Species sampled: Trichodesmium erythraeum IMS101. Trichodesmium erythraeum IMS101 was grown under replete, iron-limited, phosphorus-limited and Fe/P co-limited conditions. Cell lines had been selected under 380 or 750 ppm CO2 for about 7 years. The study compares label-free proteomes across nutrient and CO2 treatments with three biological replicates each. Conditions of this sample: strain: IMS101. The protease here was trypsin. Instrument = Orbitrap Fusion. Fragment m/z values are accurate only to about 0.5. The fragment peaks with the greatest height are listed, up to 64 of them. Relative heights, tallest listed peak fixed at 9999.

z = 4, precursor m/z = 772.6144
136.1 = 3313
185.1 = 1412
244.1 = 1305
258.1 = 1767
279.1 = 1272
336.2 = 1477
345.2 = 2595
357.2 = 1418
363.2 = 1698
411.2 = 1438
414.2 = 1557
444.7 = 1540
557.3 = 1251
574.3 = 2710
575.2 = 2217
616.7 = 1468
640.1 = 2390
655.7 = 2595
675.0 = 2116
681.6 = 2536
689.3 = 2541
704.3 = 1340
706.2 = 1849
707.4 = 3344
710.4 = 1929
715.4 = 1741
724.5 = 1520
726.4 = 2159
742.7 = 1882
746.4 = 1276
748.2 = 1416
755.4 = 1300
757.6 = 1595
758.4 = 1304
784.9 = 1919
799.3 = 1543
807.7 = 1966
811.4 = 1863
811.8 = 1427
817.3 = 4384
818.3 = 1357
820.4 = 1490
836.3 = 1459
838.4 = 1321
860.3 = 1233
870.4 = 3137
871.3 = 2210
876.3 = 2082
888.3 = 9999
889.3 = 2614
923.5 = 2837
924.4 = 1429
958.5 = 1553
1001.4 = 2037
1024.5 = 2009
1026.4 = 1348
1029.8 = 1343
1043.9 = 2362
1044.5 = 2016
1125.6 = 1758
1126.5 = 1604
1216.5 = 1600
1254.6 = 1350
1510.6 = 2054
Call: HTATYDQAIATYLQEQQTTSESEKSEK (near certain, 99%)
Formula: C130H203N35O52
Explained intensity: 48%
Bond coverage: 14 of 26
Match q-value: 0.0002
Protein match: Bifunctional purine biosynthesis protein PurH (purH, Q116T4)
Taxon: Trichodesmium erythraeum
Precursor neutral mass: 3086.428 Da
Peak labels:
136.1  Imm-Y
258.1  y2-H2O
345.2  y3-H2O or b6(2+)
363.2  y3
411.2  b4
444.7  b8(2+)
574.3  b5
689.3  b6
707.4  y6
799.3  b7-H2O
817.3  b7
818.3  b7 iso1
836.3  y7
870.4  b8-H2O
876.3  y15(2+)
888.3  b8
889.3  b8 iso1
923.5  y8
924.4  y8 iso1
1001.4  b9
1024.5  y9
1043.9  y18(2+)
1125.6  y10
1510.6  y13